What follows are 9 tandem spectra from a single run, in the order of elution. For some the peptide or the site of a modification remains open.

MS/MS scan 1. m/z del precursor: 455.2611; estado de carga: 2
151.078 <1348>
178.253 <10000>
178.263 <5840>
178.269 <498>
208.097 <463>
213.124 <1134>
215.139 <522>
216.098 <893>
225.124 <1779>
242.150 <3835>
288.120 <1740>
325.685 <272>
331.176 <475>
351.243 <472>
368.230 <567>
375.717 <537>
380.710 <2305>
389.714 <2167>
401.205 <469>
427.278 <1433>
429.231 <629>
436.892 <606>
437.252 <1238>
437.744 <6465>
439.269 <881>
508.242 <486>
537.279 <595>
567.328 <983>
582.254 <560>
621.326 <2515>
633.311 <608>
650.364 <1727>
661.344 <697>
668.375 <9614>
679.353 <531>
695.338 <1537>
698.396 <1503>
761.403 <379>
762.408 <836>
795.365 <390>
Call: LQTQAHVI, probability 99%
Chemical formula: C40H68N12O12
Theoretical neutral mass: 908.5080 Da
Cleavages seen: 6 of 7
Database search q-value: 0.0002
Neutral mass: 908.508 Da
Assignments: 668.375: y6; 242.150: b2; 380.710: b7-H2O^2+; 389.714: b7^2+; 225.124: b2-NH3; 650.364: y6-H2O; 567.328: y5; 439.269: y4; 661.344: b6-H2O; 368.230: y3; 679.353: b6; 331.176: b6-H2O^2+; 761.403: b7-NH3; 325.685: y6-H2O^2+

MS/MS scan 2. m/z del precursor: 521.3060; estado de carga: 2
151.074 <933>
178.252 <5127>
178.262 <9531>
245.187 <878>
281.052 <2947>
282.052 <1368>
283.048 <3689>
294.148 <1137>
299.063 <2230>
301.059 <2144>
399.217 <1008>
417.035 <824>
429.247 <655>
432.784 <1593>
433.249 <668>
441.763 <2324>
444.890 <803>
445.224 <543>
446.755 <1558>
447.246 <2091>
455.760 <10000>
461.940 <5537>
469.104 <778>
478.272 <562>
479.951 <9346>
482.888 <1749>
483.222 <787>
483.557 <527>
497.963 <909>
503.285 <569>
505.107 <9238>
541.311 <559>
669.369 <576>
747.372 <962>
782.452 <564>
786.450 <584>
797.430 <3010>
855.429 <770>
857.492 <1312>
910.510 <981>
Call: ALAERQQLI, probability 55% / LAAREQQIL, probability 40%
Neutral mass: 1040.597 Da
Assignments under the best match: 455.760: b8^2+; 797.430: b7; 447.246: b8-NH3^2+; 446.755: b8-H2O^2+; 857.492: y7; 399.217: b7^2+; 910.510: b8; 245.187: y2; 429.247: y7^2+; 786.450: y6; 669.369: b6; 541.311: b5

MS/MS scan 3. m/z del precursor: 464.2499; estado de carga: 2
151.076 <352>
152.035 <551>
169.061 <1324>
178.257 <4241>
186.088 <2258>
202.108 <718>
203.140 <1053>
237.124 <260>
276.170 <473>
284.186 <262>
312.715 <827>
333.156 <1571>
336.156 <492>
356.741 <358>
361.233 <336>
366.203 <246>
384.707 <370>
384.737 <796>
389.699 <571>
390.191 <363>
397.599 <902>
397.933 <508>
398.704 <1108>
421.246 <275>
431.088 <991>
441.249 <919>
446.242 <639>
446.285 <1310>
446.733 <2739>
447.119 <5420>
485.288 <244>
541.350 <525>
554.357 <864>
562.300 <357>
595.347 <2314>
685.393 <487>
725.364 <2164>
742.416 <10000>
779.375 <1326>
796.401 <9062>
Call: GQFKTYAI, probability 99%
Chemical formula: C44H66N10O12
Theoretical neutral mass: 926.4862 Da
Cleavages seen: 5 of 7
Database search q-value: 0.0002
Neutral mass: 926.485 Da
Assignments: 742.416: y6; 796.401: b7; 595.347: y5; 186.088: b2; 725.364: b6; 333.156: b3; 779.375: b7-NH3; 169.061: b2-NH3; 398.704: b7^2+; 203.140: y2; 389.699: b7-H2O^2+; 336.156: int TYA; 276.170: int FK; 390.191: b7-NH3^2+; 562.300: b5; 366.203: y3

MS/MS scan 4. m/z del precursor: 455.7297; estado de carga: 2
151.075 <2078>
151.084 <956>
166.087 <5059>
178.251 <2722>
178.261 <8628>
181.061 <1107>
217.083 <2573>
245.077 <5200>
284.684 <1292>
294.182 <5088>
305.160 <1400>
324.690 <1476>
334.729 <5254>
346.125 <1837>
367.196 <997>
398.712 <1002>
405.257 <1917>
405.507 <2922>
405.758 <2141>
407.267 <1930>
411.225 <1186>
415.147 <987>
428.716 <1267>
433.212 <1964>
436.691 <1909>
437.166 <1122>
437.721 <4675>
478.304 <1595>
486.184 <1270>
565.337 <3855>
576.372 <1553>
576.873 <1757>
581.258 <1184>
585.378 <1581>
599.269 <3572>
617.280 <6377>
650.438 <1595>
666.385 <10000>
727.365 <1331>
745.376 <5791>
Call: DETSALKF, probability 99%
Chemical formula: C40H63N9O15
Theoretical neutral mass: 909.4444 Da
Cleavages seen: 6 of 7
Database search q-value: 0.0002
Neutral mass: 909.445 Da
Assignments: 666.385: y6; 617.280: b6; 745.376: b7; 245.077: b2; 294.182: y2; 166.087: y1; 565.337: y5; 599.269: b6-H2O; 217.083: a2; 407.267: y3; 346.125: b3; 478.304: y4; 324.690: y6-H2O^2+; 727.365: b7-H2O; 486.184: b5-H2O; 415.147: b4-H2O

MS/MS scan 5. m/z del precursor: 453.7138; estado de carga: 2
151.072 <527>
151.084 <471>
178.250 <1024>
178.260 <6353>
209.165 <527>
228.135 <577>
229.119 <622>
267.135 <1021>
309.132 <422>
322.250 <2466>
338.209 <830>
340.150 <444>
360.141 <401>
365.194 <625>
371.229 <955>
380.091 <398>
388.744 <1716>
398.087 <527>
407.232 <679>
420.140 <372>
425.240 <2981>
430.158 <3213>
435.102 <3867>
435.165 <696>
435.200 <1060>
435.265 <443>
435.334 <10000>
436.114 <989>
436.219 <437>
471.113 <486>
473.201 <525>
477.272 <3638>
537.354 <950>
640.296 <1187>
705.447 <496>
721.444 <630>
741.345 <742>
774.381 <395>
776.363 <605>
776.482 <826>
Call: DEGQPITF, probability 90%
Chemical formula: C40H59N9O15
Theoretical neutral mass: 905.4131 Da
Cleavages seen: 3 of 7
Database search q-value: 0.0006
Neutral mass: 905.413 Da
Assignments: 477.272: y4; 430.158: b4; 640.296: b6; 267.135: y2; 741.345: b7

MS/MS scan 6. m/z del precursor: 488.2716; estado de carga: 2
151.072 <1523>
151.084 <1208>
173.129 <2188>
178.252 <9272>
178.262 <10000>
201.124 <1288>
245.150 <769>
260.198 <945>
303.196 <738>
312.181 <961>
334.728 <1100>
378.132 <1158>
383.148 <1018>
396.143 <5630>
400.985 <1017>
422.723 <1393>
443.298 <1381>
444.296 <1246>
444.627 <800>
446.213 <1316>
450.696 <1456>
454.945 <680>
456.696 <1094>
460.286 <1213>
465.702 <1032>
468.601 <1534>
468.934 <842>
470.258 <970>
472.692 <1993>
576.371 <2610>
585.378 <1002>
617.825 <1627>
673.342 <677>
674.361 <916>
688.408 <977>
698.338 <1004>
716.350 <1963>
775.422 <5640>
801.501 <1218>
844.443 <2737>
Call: SISAEVEKI, probability 25% / SLSDELAKL, probability 20% / SLLSDAEKL, probability 15%
Neutral mass: 974.529 Da
Assignments under the best match: 775.422: y7; 844.443: b8; 173.129: a2; 716.350: b7; 422.723: b8^2+; 201.124: b2; 698.338: b7-H2O; 260.198: y2

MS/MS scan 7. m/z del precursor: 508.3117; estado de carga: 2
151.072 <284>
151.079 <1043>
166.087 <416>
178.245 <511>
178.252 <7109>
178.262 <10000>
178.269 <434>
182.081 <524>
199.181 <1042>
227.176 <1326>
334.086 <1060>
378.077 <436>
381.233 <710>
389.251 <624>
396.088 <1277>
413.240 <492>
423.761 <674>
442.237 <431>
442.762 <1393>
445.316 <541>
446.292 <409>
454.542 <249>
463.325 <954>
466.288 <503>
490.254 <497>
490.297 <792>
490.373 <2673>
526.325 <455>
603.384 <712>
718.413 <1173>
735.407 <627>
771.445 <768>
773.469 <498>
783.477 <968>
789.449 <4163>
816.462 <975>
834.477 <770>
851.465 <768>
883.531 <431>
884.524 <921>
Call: LLADLTRTL, probability 99%
Chemical formula: C45H82N12O14
Theoretical neutral mass: 1014.6073 Da
Cleavages seen: 7 of 8
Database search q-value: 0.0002
Neutral mass: 1014.609 Da
Assignments: 789.449: y7; 442.762: b8^2+; 227.176: b2; 718.413: y6; 199.181: a2; 783.477: b7; 884.524: b8; 490.297: y4; 771.445: y7-H2O; 603.384: y5; 389.251: y3; 413.240: b4; 526.325: b5

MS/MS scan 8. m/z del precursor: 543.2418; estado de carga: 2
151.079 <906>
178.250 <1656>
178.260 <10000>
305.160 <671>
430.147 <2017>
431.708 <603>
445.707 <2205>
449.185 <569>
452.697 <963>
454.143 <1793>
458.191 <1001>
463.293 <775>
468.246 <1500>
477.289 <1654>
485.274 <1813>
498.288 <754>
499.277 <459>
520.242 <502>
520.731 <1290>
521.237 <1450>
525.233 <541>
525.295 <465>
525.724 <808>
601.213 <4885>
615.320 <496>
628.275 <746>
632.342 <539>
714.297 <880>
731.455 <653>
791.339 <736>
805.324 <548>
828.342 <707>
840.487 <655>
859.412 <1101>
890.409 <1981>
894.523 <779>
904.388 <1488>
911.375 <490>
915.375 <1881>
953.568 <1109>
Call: GLSNIAFNCM[Oxidation], probability 85%
Chemical formula: C45H72N12O15S2
Theoretical neutral mass: 1084.4682 Da
Cleavages seen: 4 of 9
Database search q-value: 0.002
Neutral mass: 1084.469 Da
Assignments: 601.213: y5; 915.375: y8; 485.274: b5; 468.246: b5-NH3; 714.297: y6; 828.342: y7

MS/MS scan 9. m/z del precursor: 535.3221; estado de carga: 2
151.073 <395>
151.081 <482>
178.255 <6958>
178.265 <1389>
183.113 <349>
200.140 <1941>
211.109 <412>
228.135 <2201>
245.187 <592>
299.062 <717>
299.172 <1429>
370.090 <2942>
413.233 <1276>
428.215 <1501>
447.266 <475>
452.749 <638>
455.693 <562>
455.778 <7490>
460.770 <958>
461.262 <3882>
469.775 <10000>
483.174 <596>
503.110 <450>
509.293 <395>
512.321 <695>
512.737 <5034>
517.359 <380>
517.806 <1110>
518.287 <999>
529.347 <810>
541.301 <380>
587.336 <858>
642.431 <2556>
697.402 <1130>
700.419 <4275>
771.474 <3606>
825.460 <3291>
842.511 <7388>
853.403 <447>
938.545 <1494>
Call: NLAELRQLL, probability 99%
Chemical formula: C47H84N14O14
Theoretical neutral mass: 1068.6291 Da
Cleavages seen: 7 of 8
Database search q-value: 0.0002
Neutral mass: 1068.630 Da
Assignments: 469.775: b8^2+; 842.511: y7; 461.262: b8-NH3^2+; 771.474: y6; 825.460: b7; 642.431: y5; 228.135: b2; 200.140: a2; 428.215: b4; 938.545: b8; 299.172: b3; 413.233: b7^2+; 697.402: b6; 460.770: b8-H2O^2+; 529.347: y4; 512.321: y4-NH3; 245.187: y2; 211.109: b2-NH3; 541.301: b5

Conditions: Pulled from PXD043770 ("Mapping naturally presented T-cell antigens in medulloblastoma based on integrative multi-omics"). The biological source of the sample is Homo sapiens. Immunopeptidomics atlas of medulloblastoma: HLA class I and class II peptides were immunoprecipitated from tumors of patients and sequenced by LC-MS/MS to find tumor-associated antigens, compared against a benign immunopeptidome database and integrated with transcriptomic and epigenetic data. Each tumor gives HLA class I and, for some, class II eluates, often with repeated injections. Experimental condition: material: brain tumor tissue; clinical group: medulloblastoma; extract: HLA class I immunoprecipitation (W6/32). Data were acquired on peptides that had not been treated with a protease. Precursors were fragmented using CID; instrument: Orbitrap Fusion Lumos.